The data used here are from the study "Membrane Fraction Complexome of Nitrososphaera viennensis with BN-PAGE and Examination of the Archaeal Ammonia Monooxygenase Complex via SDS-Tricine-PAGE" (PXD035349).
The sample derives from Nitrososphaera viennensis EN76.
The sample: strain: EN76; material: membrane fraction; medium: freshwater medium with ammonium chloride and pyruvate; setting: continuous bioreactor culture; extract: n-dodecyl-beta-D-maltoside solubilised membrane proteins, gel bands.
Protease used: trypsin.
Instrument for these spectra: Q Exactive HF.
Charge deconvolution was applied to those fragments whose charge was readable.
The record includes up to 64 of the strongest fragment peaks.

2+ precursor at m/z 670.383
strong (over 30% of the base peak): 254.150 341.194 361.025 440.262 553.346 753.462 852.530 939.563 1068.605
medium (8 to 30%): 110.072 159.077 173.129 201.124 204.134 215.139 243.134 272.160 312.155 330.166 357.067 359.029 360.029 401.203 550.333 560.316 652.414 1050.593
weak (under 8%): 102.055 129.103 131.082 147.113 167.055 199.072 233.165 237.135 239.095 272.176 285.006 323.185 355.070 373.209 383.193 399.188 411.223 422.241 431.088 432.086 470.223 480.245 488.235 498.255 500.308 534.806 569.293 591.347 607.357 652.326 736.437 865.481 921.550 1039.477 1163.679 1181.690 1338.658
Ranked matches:
1) ASLESVTVIVHGK - 0.99
PTMs: none
Formula: C59H102N16O19
Calculated monoisotopic mass: 1338.7507 Da
Matched intensity: 80%
Cleavages seen: 11 of 12
Source protein: Uncharacterized protein (NVIE_014250, A0A060HK41)
Residues: 247-259
Measured neutral mass: 1338.751 Da
Residues whose order the peaks leave open: A1-S2
Peak assignments:
immonium E 102.055
immonium H 110.072
y1-H2O 129.103
a2 131.082
y1 147.113
b2 159.077
int(SL-CO) 173.129
int(SL) 201.124
y2 204.134
int(LE-CO) 215.139
int(VH) 237.135
int(LE) 243.134
b3-H2O 254.150
b3 272.160
int(SLE-H2O) 312.155
y3-H2O 323.185
int(SLE) 330.166
y3 341.194
a4 373.209
b4-H2O 383.193
b4 401.203
y4 440.262
b5-H2O 470.223
b5 488.235
y10++ 534.806
y5 553.346
b6-H2O 569.293
y11++ 591.347
y6 652.414
y7-NH3 736.437
y7 753.462
y8 852.530
y9-H2O 921.550
y9 939.563
y10-H2O 1050.593
y10 1068.605
y11-H2O 1163.679
y11 1181.690